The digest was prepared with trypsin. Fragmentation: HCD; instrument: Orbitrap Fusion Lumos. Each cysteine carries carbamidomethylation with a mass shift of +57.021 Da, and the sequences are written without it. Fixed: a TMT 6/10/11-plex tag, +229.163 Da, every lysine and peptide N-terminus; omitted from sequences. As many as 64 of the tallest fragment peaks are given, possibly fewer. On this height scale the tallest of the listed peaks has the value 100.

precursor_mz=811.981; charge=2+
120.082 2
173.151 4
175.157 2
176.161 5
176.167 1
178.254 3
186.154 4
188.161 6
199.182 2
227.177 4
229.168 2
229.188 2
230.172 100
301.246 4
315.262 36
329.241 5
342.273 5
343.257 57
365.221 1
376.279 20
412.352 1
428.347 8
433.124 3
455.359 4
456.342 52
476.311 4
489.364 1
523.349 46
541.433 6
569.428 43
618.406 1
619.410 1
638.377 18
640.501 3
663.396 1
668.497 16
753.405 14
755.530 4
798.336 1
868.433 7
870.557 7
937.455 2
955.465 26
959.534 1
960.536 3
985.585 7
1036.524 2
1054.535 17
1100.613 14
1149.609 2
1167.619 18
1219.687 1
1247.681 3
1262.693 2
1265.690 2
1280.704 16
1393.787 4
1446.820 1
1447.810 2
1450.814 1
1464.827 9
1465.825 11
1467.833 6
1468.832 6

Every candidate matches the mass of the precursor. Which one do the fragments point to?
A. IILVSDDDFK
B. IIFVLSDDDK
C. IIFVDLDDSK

The answer is IILVSDDDFK, option A. Matched fragment ions of the b and y series: 18 for A, 6 for B and 6 for C.

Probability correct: 99%
Ions assigned:
mz,ion
376.279,y1 +K
523.349,y2 +F
638.377,y3 +D
753.405,y4 +D
868.433,y5 +D
955.465,y6 +S
1054.535,y7 +V
1167.619,y8 +L
1280.704,y9 +I
343.257,b1 +I
456.342,b2 +I
569.428,b3 +L
668.497,b4 +V
755.530,b5 +S
870.557,b6 +D
985.585,b7 +D
1100.613,b8 +D
1247.681,b9 +F
937.455,y6-H2O
1036.524,y7-H2O
1149.609,y8-H2O
1262.693,y9-H2O
315.262,a1
428.347,a2
541.433,a3
640.501,a4
1219.687,a9
199.182,int. IL-CO
227.177,int. IL
433.124,int. SDDD
120.082,immonium F
230.172,intact tag